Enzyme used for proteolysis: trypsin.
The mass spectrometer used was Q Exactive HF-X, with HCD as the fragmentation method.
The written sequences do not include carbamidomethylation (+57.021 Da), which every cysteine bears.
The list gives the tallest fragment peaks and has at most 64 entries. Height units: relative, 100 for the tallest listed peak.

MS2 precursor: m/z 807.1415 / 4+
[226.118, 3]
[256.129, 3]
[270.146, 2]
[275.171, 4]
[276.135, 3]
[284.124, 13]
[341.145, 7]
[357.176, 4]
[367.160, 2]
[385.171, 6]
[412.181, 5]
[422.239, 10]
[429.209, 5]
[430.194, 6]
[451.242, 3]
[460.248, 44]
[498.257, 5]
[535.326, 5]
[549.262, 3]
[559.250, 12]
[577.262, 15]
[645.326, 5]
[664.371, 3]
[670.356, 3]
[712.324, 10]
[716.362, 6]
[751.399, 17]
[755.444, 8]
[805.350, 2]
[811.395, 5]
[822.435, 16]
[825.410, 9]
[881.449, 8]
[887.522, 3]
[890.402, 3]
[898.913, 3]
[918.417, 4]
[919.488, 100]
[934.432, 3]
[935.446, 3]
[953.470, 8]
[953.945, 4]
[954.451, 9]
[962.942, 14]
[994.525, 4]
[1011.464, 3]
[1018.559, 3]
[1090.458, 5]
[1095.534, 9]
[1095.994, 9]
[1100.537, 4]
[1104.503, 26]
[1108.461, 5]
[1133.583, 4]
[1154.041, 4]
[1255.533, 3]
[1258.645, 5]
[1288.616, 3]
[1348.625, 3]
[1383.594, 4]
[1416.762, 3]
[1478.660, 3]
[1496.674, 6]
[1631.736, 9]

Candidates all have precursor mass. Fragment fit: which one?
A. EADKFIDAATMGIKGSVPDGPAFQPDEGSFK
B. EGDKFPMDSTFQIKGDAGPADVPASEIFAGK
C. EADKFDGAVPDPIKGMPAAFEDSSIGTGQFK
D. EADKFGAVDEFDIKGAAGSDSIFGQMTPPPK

EGDKFPMDSTFQIKGDAGPADVPASEIFAGK, candidate B. Matched b and y fragment ions: 0 for A, 24 for B, 2 for C and 1 for D.

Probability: 0.99
Fragment matches: 275.171 y3 | 422.239 y4 | 535.326 y5 | 664.371 y6 | 751.399 y7 | 822.435 y8 | 919.488 y9 | 460.248 y9(2+) | 1018.559 y10 | 1133.583 y11 | 430.194 b4 | 577.262 b5 | 805.350 b7 | 1108.461 b10 | 1255.533 b11 | 1383.594 b12 | 1496.674 b13 | 898.913 b16(2+) | 934.432 b17(2+) | 962.942 b18(2+) | 1011.464 b19(2+) | 1104.503 b21(2+) | 1154.041 b22(2+) | 935.446 b27(3+) | 451.242 y9-18(2+) | 412.181 b4-18 | 559.250 b5-18 | 1090.458 b10-18 | 1478.660 b13-18 | 890.402 b16-17(2+) | 953.945 b18-18(2+) | 1095.994 b21-17(2+) | 226.118 int AGP | 256.129 int PAS | 276.135 int FQ | 284.124 int PAD | 341.145 int DAGP | 385.171 int PASE | 498.257 int PASEI | 645.326 int PASEIF | 954.451 b18-18(2+) iso1